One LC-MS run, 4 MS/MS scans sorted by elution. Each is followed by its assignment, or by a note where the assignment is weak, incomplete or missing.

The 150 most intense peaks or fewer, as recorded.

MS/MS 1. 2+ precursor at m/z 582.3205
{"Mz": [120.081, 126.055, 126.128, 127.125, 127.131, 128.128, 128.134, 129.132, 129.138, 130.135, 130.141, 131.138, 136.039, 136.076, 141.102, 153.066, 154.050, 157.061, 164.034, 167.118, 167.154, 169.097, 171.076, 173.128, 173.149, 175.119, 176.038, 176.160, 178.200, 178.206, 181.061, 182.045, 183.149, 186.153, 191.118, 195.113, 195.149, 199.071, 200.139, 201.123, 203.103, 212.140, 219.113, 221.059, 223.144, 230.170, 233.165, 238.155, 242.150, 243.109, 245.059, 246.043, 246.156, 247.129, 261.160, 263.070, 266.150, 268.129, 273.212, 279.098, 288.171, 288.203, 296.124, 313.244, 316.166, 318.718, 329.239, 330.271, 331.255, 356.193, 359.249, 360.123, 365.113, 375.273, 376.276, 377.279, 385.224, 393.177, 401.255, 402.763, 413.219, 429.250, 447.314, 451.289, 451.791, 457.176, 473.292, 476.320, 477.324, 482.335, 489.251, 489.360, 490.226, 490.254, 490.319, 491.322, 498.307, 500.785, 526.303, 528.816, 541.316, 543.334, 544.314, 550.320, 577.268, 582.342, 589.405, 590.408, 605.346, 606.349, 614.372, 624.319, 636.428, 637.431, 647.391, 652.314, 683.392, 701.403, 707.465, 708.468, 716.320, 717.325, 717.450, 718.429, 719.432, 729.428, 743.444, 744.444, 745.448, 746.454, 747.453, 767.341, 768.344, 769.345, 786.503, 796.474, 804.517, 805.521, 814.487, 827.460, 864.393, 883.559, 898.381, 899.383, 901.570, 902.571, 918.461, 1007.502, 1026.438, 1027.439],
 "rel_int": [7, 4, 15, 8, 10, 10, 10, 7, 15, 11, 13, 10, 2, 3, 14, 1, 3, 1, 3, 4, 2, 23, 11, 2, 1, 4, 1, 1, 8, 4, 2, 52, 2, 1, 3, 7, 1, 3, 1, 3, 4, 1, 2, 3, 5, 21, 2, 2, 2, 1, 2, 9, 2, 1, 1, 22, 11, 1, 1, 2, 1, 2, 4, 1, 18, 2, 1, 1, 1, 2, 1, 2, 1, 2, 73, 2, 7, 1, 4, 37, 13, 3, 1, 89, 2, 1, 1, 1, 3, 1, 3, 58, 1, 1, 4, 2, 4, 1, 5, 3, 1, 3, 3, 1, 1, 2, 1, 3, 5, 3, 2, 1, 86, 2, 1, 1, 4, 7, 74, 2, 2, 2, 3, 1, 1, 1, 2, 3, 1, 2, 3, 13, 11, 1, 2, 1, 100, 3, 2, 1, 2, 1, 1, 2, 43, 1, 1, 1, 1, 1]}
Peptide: DM(+15.99)PPAFIK(+229.16) - high
Modified residues: oxidation on M2 and a TMT 6/10/11-plex tag on K8; Order not fixed by the main ion series: D1-M2
Peak labels:
- 120.08: immonium F
- 126.13: reporter ion
- 127.13: reporter ion
- 127.13: reporter ion
- 128.13: reporter ion
- 128.13: reporter ion
- 129.13: reporter ion
- 129.14: reporter ion
- 130.14: reporter ion
- 130.14: reporter ion
- 131.14: reporter ion
- 141.10: int PA-CO
- 167.12: int PP-CO
- 169.10: int PA
- 191.12: int AF-CO
- 195.11: int PP
- 199.07: b2-CH4SO
- 219.11: int AF
- 230.17: cleaved tag
- 233.17: int FI-CO
- 245.06: b2-H2O
- 261.16: int FI
- 263.07: b2
- 266.15: int PPA
- 296.12: b3-CH4SO
- 316.17: int PAF
- 359.25: y1-NH3
- 360.12: b3
- 376.28: y1
- 377.28: y1 isotope
- 393.18: b4-CH4SO
- 402.76: y5++
- 413.22: int PPAF
- 429.25: int PAFI
- 451.29: y6++
- 451.79: y6++ isotope
- 457.18: b4
- 489.36: y2
- 526.30: int PPAFI
- 550.32: precursor-CH4SO++
- 636.43: y3
- 637.43: y3 isotope
- 707.47: y4
- 708.47: y4 isotope
- 804.52: y5
- 805.52: y5 isotope
- 901.57: y6
- 902.57: y6 isotope

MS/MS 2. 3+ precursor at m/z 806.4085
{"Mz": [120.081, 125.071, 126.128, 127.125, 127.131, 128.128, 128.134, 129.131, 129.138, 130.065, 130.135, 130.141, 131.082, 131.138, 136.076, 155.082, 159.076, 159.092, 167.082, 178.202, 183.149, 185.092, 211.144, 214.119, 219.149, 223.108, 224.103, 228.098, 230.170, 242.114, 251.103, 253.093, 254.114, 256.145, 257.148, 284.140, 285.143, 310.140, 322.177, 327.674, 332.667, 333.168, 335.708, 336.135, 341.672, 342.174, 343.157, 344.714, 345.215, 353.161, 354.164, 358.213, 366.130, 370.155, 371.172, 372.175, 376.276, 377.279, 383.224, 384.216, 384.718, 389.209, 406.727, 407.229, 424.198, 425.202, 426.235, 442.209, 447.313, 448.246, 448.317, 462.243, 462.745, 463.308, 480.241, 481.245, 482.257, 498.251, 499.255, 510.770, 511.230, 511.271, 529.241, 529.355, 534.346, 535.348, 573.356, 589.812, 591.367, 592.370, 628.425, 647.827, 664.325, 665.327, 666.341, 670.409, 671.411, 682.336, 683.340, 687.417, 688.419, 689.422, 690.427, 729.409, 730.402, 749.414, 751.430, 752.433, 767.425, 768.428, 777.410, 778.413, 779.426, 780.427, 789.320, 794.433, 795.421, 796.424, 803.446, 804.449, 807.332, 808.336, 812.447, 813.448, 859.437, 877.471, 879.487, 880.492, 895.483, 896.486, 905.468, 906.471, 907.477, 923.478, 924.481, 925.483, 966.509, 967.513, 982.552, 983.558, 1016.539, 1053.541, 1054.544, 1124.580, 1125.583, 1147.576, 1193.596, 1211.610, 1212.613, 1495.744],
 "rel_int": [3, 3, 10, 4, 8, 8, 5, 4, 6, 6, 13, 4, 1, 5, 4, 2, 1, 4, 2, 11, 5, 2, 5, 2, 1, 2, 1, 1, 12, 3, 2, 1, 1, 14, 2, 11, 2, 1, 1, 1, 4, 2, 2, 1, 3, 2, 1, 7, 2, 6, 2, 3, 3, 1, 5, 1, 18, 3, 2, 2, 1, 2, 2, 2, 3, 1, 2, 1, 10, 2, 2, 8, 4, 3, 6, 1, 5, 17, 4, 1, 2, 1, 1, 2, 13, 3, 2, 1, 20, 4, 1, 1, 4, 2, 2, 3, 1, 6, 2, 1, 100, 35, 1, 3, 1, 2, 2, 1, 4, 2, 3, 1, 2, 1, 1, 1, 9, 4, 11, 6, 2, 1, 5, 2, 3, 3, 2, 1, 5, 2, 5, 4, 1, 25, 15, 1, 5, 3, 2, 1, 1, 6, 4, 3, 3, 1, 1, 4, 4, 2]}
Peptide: (+229.16)-H(+15.99)DPSLQPWSASYDPGSAK(+229.16) - medium
Peak labels:
- 126.13: reporter ion
- 127.13: reporter ion
- 127.13: reporter ion
- 128.13: reporter ion
- 128.13: reporter ion
- 129.13: reporter ion
- 129.14: reporter ion
- 130.14: reporter ion
- 130.14: reporter ion
- 131.08: int SA-CO
- 131.14: reporter ion
- 136.08: immonium Y
- 155.08: int PG
- 159.08: int SA
- 159.09: immonium W
- 167.08: int PS-H2O
- 185.09: int PS
- 223.11: int SY-CO
- 224.10: int PGS-H2O
- 230.17: cleaved tag
- 242.11: int PGS
- 251.10: int SY
- 256.15: int PW-CO
- 257.15: int PW-CO isotope
- 284.14: int PW
- 285.14: int PW isotope
- 332.67: b4-H2O++
- 333.17: b4-H2O++ isotope
- 335.71: y5-H2O++
- 341.67: b4++
- 342.17: b4++ isotope
- 344.71: y5++
- 345.22: y5++ isotope
- 353.16: int PWS-H2O
- 354.16: int PWS-H2O isotope
- 366.13: int SYD
- 371.17: int PWS
- 372.18: int PWS isotope
- 376.28: y1
- 377.28: y1 isotope
- 383.22: b1
- 389.21: b5-H2O++
- 426.24: int PSLQ
- 442.21: int PWSA
- 447.31: y2
- 448.32: y2 isotope
- 462.24: b6++
- 462.75: b6++ isotope
- 480.24: b2-H2O
- 481.25: b2-H2O isotope
- 498.25: b2
- 499.26: b2 isotope
- 510.77: b7++
- 511.27: b7++ isotope
- 529.24: int PWSAS
- 534.35: y3
- 535.35: y3 isotope
- 573.36: y4-H2O
- 591.37: y4
- 592.37: y4 isotope
- 664.33: b4-H2O
- 665.33: b4-H2O isotope
- 670.41: y5-H2O
- 671.41: y5-H2O isotope
- 682.34: b4
- 683.34: b4 isotope
- 688.42: y5
- 689.42: y5 isotope
- 690.43: y5 2nd isotope
- 767.43: a5
- 768.43: a5 isotope
- 777.41: b5-H2O
- 778.41: b5-H2O isotope
- 795.42: b5
- 796.42: b5 isotope
- 803.45: y6
- 804.45: y6 isotope
- 859.44: y14-H2O++
- 895.48: a6
- 896.49: a6 isotope
- 905.47: b6-H2O
- 906.47: b6-H2O isotope
- 907.48: b6-H2O 2nd isotope
- 923.48: b6
- 924.48: b6 isotope
- 925.48: b6 2nd isotope
- 966.51: y7
- 967.51: y7 isotope
- 1053.54: y8
- 1054.54: y8 isotope
- 1124.58: y9
- 1125.58: y9 isotope
- 1193.60: y10-H2O
- 1211.61: y10
- 1212.61: y10 isotope

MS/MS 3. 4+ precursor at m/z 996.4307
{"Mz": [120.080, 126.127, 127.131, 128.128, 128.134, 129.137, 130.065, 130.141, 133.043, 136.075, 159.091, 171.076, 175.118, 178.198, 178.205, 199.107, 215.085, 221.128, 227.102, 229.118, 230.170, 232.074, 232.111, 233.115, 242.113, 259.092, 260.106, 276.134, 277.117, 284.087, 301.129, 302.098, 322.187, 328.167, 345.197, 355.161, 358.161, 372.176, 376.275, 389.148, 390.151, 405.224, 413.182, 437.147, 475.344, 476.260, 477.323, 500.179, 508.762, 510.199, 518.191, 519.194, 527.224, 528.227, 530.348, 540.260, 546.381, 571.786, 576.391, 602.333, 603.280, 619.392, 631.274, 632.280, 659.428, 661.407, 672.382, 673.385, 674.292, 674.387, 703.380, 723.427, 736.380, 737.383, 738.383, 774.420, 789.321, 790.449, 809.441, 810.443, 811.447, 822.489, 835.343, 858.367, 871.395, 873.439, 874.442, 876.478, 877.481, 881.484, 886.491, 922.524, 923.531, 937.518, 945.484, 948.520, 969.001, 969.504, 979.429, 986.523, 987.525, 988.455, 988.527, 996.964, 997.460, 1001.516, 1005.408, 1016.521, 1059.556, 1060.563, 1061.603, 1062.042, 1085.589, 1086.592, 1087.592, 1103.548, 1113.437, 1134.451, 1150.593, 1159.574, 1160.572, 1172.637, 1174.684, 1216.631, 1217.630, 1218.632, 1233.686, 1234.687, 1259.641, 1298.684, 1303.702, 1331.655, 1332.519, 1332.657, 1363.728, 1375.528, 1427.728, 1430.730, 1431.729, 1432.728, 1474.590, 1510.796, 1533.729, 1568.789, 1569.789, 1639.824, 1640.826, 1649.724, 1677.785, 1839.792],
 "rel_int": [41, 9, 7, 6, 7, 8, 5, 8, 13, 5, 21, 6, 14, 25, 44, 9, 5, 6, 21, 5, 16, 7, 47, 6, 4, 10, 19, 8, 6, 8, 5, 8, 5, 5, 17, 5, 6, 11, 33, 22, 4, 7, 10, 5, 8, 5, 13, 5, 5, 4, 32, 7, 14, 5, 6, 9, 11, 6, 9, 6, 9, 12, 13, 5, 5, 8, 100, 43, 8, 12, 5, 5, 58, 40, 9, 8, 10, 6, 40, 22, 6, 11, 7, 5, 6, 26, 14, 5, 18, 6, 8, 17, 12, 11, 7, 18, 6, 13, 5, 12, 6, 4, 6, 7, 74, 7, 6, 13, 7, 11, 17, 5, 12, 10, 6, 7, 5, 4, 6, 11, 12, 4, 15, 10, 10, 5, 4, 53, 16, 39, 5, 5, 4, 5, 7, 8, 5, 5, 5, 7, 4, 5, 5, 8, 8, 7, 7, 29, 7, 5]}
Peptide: C(+57.02)VEELPEWNFDGSSTFQSEGSNSDMYLHPVAM(+15.99)FR - fairly high
Modified residues: carbamidomethylation on C1 and oxidation on M32; Protein match: Glutamine synthetase (Glul, P15105); Order not fixed by the main ion series: C1-V2, P6-Y26, P29-V30, A31-M32
Peak labels:
- 120.08: immonium F
- 126.13: reporter ion
- 127.13: reporter ion
- 128.13: reporter ion
- 128.13: reporter ion
- 129.14: reporter ion
- 130.14: reporter ion
- 133.04: a1
- 136.08: immonium Y
- 159.09: immonium W
- 175.12: y1
- 232.11: a2
- 233.12: a2 isotope
- 260.11: b2
- 322.19: y2
- 358.16: int VEE
- 372.18: int EEL
- 389.15: b3
- 390.15: b3 isotope
- 405.22: y3-CH4SO
- 413.18: int PEW
- 476.26: y4-CH4SO
- 500.18: b4-H2O
- 518.19: b4
- 519.19: b4 isotope
- 527.22: int PEWN
- 528.23: int PEWN isotope
- 540.26: y4
- 603.28: a5
- 631.27: b5
- 632.28: b5 isotope
- 672.38: y6-CH4SO
- 673.39: y6-CH4SO isotope
- 674.29: int PEWNF
- 674.39: y6-CH4SO 2nd isotope
- 736.38: y6
- 737.38: y6 isotope
- 738.38: y6 2nd isotope
- 789.32: int PEWNFD
- 809.44: y7-CH4SO
- 810.44: y7-CH4SO isotope
- 811.45: y7-CH4SO 2nd isotope
- 873.44: y7
- 874.44: y7 isotope
- 922.52: y8-CH4SO
- 923.53: y8-CH4SO isotope
- 969.50: y8-NH3
- 986.52: y8
- 987.53: y8 isotope
- 988.53: y8 2nd isotope
- 1085.59: y9-CH4SO
- 1086.59: y9-CH4SO isotope
- 1087.59: y9-CH4SO 2nd isotope
- 1216.63: y10-CH4SO
- 1217.63: y10-CH4SO isotope
- 1218.63: y10-CH4SO 2nd isotope
- 1331.66: y11-CH4SO
- 1332.66: y11-CH4SO isotope

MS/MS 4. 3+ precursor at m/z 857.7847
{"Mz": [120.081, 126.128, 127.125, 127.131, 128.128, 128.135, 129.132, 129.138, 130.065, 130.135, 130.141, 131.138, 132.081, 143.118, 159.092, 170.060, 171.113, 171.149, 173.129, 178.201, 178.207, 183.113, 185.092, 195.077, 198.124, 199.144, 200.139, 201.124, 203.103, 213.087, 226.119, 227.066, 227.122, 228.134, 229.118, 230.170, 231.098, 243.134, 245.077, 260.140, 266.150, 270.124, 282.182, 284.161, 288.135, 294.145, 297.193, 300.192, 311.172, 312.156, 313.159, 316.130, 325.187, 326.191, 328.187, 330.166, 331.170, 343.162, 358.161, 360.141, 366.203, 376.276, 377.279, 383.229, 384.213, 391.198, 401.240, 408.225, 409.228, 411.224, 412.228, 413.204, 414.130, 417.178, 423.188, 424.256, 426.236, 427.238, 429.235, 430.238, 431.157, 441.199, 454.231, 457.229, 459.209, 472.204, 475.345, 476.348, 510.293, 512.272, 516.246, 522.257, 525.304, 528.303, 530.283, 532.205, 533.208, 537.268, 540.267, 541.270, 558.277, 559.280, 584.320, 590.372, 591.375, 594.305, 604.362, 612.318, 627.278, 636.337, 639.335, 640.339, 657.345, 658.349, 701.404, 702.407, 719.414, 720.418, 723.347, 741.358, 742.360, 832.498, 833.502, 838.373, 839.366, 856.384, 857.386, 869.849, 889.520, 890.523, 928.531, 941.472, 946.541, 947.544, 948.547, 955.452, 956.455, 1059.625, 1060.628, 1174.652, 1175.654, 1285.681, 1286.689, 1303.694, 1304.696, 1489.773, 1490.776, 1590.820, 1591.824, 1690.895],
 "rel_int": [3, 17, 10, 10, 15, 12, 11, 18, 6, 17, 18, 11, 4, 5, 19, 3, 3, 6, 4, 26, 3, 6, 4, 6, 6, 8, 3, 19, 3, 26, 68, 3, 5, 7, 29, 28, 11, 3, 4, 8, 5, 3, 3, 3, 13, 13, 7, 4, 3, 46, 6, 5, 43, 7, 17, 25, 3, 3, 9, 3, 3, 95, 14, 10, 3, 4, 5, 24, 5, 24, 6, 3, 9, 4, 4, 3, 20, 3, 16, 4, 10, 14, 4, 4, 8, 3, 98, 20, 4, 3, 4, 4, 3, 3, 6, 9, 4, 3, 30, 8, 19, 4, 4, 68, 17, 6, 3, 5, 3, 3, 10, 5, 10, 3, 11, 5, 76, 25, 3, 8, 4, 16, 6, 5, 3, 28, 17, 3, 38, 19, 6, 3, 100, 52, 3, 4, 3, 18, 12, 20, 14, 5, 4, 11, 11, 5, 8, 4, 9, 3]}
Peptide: ETVVEVPQVTWEDIGGLEDVK(+229.16) - high
Modified residues: a TMT 6/10/11-plex tag on K21; Protein match: Transitional endoplasmic reticulum ATPase (Vcp, Q01853); Order not fixed by the main ion series: E1-T2, P7-V9
Peak labels:
- 126.13: reporter ion
- 127.13: reporter ion
- 127.13: reporter ion
- 128.13: reporter ion
- 128.14: reporter ion
- 129.13: reporter ion
- 129.14: reporter ion
- 130.14: reporter ion
- 130.14: reporter ion
- 131.14: reporter ion
- 143.12: int IG-CO
- 159.09: immonium W
- 171.11: int IG
- 171.15: int VV-CO
- 173.13: int TV-CO
- 183.11: int TV-H2O
- 198.12: int PQ-CO
- 199.14: int VV
- 200.14: int QV-CO
- 201.12: int TV
- 203.10: a2
- 213.09: b2-H2O
- 226.12: int PQ
- 227.07: int ED-H2O
- 227.12: int PQ isotope
- 228.13: int QV
- 229.12: int VE
- 230.17: cleaved tag
- 231.10: b2
- 243.13: int LE
- 245.08: int ED
- 260.14: int TW-CO
- 270.12: int TW-H2O
- 282.18: int TVV-H2O
- 288.14: int TW
- 300.19: int TVV
- 312.16: b3-H2O
- 313.16: b3-H2O isotope
- 316.13: int WE
- 325.19: int VPQ
- 326.19: int VPQ isotope
- 328.19: int VVE
- 330.17: b3
- 331.17: b3 isotope
- 343.16: int DIGG
- 358.16: int EDI
- 376.28: y1
- 377.28: y1 isotope
- 401.24: a4
- 411.22: b4-H2O
- 412.23: b4-H2O isotope
- 417.18: int TWE
- 424.26: int VPQV
- 426.24: int PQVT
- 427.24: int PQVT isotope
- 429.24: b4
- 430.24: b4 isotope
- 431.16: int WED
- 454.23: int EVPQ
- 457.23: int LEDV
- 475.35: y2
- 476.35: y2 isotope
- 516.25: int VTWE
- 530.28: a5
- 532.21: int TWED
- 533.21: int TWED isotope
- 540.27: b5-H2O
- 541.27: b5-H2O isotope
- 558.28: b5
- 559.28: b5 isotope
- 590.37: y3
- 591.38: y3 isotope
- 612.32: int PQVTW
- 639.34: b6-H2O
- 640.34: b6-H2O isotope
- 657.35: b6
- 658.35: b6 isotope
- 701.40: y4-H2O
- 702.41: y4-H2O isotope
- 719.41: y4
- 720.42: y4 isotope
- 741.36: int PQVTWE
- 742.36: int PQVTWE isotope
- 832.50: y5
- 833.50: y5 isotope
- 889.52: y6
- 890.52: y6 isotope
- 928.53: y7-H2O
- 946.54: y7
- 947.54: y7 isotope
- 948.55: y7 2nd isotope
- 1059.63: y8
- 1060.63: y8 isotope
- 1174.65: y9
- 1175.65: y9 isotope
- 1285.68: y10-H2O
- 1286.69: y10-H2O isotope
- 1303.69: y10
- 1304.70: y10 isotope
- 1489.77: y11
- 1490.78: y11 isotope
- 1590.82: y12

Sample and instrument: The sample material stems from Mus musculus. Recorded for this sample: run type: fraction series; material: liver; genotype: Hlcs floxed; time: 24 h fasted; tmt mix: eGFP-injected control and iCre-injected Hlcs liver knockout; fraction: 18. Digested with trypsin. Instrument: Orbitrap Fusion Lumos; fragmentation: HCD.